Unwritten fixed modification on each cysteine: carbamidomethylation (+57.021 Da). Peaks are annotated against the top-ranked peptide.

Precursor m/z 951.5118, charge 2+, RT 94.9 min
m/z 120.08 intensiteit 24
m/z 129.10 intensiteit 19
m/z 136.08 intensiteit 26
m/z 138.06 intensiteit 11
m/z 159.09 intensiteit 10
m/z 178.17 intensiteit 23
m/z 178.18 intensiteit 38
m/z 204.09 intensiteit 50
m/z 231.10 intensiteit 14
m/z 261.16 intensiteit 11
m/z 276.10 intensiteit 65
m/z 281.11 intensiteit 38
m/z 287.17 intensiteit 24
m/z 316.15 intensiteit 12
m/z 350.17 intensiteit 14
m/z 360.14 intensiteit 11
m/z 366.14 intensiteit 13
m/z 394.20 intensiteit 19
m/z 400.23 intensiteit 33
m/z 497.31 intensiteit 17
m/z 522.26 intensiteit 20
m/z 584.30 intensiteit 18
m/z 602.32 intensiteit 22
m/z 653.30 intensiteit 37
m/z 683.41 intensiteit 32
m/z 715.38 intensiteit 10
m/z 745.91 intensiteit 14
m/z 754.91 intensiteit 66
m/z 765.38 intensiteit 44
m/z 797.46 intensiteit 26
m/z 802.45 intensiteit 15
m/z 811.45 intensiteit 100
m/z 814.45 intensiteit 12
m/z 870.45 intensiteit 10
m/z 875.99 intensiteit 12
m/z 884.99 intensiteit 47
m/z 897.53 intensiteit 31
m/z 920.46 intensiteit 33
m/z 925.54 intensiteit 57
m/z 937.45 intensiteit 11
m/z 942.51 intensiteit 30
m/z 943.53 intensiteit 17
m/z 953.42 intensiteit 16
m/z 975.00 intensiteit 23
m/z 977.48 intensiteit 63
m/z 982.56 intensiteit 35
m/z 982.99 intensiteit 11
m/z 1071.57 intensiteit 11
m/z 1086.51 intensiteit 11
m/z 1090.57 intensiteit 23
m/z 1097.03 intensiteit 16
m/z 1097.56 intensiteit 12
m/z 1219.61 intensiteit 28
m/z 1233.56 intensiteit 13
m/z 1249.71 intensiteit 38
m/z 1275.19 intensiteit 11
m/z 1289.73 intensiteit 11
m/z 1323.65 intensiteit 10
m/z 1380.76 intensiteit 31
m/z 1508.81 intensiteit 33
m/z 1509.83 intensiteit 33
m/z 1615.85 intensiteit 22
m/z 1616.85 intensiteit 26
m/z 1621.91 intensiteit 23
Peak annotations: 281.11 [y2]; 394.20 [y3]; 522.26 [y5]; 653.30 [y6]; 920.46 [y9]; 977.48 [y10]; 1090.57 [y11]; 1219.61 [y12]; 1615.85 [y16]; 287.17 [b3]; 497.31 [b5]; 683.41 [b7]; 925.54 [b9]; 982.56 [b10]; 1249.71 [b13]; 1380.76 [b14]; 1508.81 [b16]; 754.91 [b16 2+]; 1621.91 [b17]; 811.45 [b17 2+]; 884.99 [b18 2+]; 745.91 [b16-H2O 2+]; 802.45 [b17-H2O 2+]; 875.99 [b18-H2O 2+]; 942.51 [p-H2O 2+]; 261.16 [internal IF]; 316.15 [internal SVE]; 120.08 [immonium F]; 1509.83 [b16 13C]; 1616.85 [y16 13C]
Candidate: TGKPLSVELGPGIMGAIFD, very high, 99%
Molecular formula: C86H140N20O26S | Mass error: +6.4 ppm | Bond coverage: 11 of 18 | Neutral mass: 1901.009 Da | Specificity: one end was not made by the enzyme | Stretches of unproven order: T1-K3, P4-L5, S6-V7, P11-I13, G15-A16

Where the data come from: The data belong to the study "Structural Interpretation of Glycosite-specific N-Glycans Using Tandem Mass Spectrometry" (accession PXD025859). Sample details: organism: Mus musculus; material: brain; treatment: sialidase. The peptides result from digestion with trypsin. Mass spectrometer: Orbitrap Fusion Lumos. Fragmentation method: HCD.